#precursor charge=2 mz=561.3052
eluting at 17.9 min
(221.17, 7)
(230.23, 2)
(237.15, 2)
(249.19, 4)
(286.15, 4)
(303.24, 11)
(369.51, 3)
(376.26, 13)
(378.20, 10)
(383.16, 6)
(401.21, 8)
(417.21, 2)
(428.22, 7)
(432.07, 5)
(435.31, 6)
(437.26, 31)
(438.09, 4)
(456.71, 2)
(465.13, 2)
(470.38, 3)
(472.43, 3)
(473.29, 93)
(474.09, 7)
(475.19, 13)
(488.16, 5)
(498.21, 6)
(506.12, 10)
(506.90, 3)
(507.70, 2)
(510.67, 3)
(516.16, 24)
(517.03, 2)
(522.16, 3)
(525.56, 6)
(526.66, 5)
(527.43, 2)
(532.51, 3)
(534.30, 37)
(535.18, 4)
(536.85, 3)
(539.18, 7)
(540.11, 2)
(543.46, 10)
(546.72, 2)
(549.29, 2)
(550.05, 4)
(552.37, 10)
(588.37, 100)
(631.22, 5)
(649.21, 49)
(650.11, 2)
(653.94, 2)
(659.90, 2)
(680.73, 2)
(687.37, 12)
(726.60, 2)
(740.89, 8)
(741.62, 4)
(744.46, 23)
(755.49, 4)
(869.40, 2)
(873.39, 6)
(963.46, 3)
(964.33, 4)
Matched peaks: 376.26 y1; 473.29 y2; 588.37 y3; 687.37 y4; 744.46 y5; 437.26 y6 2+; 249.19 b2; 378.20 b3; 435.31 b4; 534.30 b5; 649.21 b6; 417.21 b4-H2O; 516.16 b5-H2O; 631.22 b6-H2O; 221.17 a2; 552.37 precursor-H2O 2+; 517.03 b5-H2O iso1; 535.18 b5 iso1; 650.11 b6 iso1
Possible peptides: {"TFEGVDPK(tmt)": "confident"}
Molecular formula: C48[13C]4H81N10[15N]O16 | Matched intensity: 68% | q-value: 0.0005 | Protein: Rab GDP dissociation inhibitor beta (Gdi2, Q61598) | Protein positions: 157-164 | Measured neutral mass: 1120.596 Da | Order not shown by the fragments: T1-F2

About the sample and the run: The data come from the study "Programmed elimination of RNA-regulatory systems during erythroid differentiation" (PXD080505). Organisms in this study: Homo sapiens and Mus musculus. Experimental condition: material: sorted blood reticulocytes; method: TMT multiplexed, SPS-MS3 with FAIMS; fraction: BPRP fraction 05. Digestion of the proteins employed trypsin. The experiment used CID for fragmentation. Fragments were measured at unit resolution, so match them within 0.5 m/z.